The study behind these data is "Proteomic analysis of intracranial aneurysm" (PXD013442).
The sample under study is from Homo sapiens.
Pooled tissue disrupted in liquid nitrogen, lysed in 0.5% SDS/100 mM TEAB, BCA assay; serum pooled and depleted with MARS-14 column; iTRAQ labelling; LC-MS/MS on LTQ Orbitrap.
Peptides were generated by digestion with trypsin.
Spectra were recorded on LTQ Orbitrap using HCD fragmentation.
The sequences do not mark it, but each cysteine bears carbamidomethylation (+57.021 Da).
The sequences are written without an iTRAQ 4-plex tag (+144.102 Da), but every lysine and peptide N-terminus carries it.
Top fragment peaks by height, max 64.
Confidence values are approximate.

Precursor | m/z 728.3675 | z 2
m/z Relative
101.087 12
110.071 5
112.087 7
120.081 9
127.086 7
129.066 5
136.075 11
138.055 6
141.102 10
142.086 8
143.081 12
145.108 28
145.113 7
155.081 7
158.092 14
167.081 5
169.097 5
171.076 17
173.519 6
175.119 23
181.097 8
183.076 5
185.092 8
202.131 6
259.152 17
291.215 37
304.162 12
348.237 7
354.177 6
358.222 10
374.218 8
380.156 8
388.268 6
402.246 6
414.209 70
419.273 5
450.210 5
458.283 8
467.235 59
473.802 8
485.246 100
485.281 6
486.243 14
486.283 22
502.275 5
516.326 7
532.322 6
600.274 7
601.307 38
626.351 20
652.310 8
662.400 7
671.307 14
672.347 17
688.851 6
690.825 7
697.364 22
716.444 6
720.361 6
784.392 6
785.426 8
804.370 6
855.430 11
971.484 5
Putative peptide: NVQDAIADAE[Dehydrated]QR
Reliability: probable
Also possible: none in contention
Mods: dehydration on E10
Monoisotopic mass: 1454.7236 Da
Precursor error: -2.1 ppm
Bonds covered: 10 of 11
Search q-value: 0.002
Protein: Keratin, type II cytoskeletal 2 epidermal (KRT2, P35908)
Protein positions: 419-430
Precursor neutral mass: 1454.720 Da
Order not fixed by the main ion series: E10-Q11
Explained peaks:
mz,ion
112.087,R-NH3 immonium
145.108,tag ion
155.081,int AE[Dehydrated]-CO
158.092,y1-NH3
175.119,y1
183.076,int AE[Dehydrated]
259.152,b1
358.222,b2
414.209,y3
458.283,a3
467.235,y4-H2O
485.246,y4
486.283,b3
600.274,y5
601.307,b4
671.307,y6
672.347,b5
784.392,y7
785.426,b6
855.430,y8
971.484,b8